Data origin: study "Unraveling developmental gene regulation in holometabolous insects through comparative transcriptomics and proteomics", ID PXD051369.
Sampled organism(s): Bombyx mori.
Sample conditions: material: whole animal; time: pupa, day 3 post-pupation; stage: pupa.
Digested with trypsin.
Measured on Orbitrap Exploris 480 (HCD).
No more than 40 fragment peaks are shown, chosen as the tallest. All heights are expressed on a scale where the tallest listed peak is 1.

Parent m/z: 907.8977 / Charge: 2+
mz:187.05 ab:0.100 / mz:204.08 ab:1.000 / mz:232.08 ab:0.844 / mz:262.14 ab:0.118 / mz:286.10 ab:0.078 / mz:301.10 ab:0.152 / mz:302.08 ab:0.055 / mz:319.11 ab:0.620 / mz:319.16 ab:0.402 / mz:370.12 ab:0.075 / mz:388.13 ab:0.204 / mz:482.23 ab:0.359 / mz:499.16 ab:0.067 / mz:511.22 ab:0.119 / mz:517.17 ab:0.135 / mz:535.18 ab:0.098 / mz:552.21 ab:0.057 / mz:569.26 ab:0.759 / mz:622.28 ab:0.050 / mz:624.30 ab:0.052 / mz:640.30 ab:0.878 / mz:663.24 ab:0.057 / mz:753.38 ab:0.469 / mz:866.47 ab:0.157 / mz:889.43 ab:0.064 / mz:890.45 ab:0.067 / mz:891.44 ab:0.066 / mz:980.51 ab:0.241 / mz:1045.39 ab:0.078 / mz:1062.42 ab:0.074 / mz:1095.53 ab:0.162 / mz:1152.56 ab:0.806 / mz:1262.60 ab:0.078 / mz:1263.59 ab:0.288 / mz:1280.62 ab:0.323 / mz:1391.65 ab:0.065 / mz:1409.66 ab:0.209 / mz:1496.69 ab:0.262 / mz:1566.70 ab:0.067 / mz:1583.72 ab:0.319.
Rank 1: C[Carbamidomethyl]ASSEQGDNLLASYGDK
Estimated confidence: confident, 99%
Modified residues: carbamidomethylation on C1 | Elemental formula: C73H115N21O31S | Calculated monoisotopic mass: 1813.7789 Da | Mass error: +1.1 ppm | Matched intensity: 92% | Bonds covered: 14 of 16 | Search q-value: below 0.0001 | Organism: Bombyx mori | Stretches of unproven order: C1-A2, D16-K17
Ions assigned:
204.08 → a2
232.08 → b2
262.14 → y2
301.10 → b3-H2O
319.11 → b3
319.16 → y3
388.13 → b4-H2O
482.23 → y4
517.17 → b5-H2O
535.18 → b5
569.26 → y5
640.30 → y6
663.24 → b6
753.38 → y7
866.47 → y8
980.51 → y9
1045.39 → b10-NH3
1062.42 → b10
1095.53 → y10
1152.56 → y11
1262.60 → y12-H2O
1263.59 → y12-NH3
1280.62 → y12
1391.65 → y13-H2O
1409.66 → y13
1496.69 → y14
1566.70 → y15-NH3
1583.72 → y15